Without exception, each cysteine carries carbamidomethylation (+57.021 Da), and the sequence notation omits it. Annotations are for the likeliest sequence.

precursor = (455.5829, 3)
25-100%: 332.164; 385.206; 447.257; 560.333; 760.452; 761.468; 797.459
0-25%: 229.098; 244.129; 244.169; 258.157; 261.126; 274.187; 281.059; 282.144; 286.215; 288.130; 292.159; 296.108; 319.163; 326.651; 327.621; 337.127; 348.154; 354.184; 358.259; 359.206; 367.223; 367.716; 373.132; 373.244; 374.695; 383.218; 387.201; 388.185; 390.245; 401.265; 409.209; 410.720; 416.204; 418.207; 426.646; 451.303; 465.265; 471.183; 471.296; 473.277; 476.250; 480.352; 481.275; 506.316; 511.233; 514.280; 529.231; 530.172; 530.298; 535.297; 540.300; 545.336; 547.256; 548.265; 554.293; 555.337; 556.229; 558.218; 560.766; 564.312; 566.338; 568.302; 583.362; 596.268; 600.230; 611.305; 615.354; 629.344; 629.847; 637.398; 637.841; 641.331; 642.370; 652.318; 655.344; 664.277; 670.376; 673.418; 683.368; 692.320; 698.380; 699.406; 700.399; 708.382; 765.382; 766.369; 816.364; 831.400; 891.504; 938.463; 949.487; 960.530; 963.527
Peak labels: 447.257 [y4] | 560.333 [y5] | 673.418 [y6] | 760.452 [y7] | 960.530 [y9] | 530.298 [y10 2+] | 476.250 [b5] | 692.320 [b7] | 288.130 [b3-H2O] | 387.201 [b4-H2O]
Candidate: TGFVAESLLDGKK
Confidence in the match: 0.85
Also possible: TGFVAESLIDGKK - 0.15
PTMs: none
Explained intensity: 20%
Precursor neutral mass: 1363.727 Da
Order not shown by the fragments: T1-F3, D10-K13

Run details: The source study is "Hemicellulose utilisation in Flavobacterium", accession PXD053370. In terms of species, the sample is from Flavobacterium sp. F52. Conditions of this sample: material: whole cells; medium: minimal A medium with glucose. The digesting enzyme was trypsin. Tandem mass spectra were obtained on Orbitrap Fusion.